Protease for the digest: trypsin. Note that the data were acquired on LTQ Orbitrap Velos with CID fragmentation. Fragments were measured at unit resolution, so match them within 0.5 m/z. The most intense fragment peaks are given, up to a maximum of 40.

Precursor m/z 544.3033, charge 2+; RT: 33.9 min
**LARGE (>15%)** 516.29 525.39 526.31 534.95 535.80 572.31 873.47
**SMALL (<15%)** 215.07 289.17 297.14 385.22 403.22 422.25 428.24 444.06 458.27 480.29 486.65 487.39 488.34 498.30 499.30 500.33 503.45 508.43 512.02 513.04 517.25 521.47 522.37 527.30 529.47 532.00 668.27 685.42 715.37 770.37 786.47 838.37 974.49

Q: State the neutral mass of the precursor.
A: Take the m/z, subtract 1.00728, multiply what remains by 2, and you get 1086.592 Da.

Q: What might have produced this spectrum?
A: ITSTLPDVNK
ID confidence: 99%

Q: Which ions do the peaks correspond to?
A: 534.95 precursor-H2O^2; 572.31 y5; 873.47 y8; 516.29 b5; 428.24 y8-H2O^2; 498.30 b5-H2O; 517.25 b5+i; 685.42 y6; 215.07 b2; 974.49 y9; 458.27 y4-NH3; 786.47 y7; 385.22 b4-H2O; 403.22 b4; 668.27 y6-NH3

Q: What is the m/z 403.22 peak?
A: Ion b4 is the peak at m/z 403.22: the first 4 residues (ITST), charge 1+.

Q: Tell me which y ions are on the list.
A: y5, y6, y7, y8 and y9.

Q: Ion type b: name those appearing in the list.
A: b2, b4 and b5.

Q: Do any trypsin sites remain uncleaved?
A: No missed cleavages.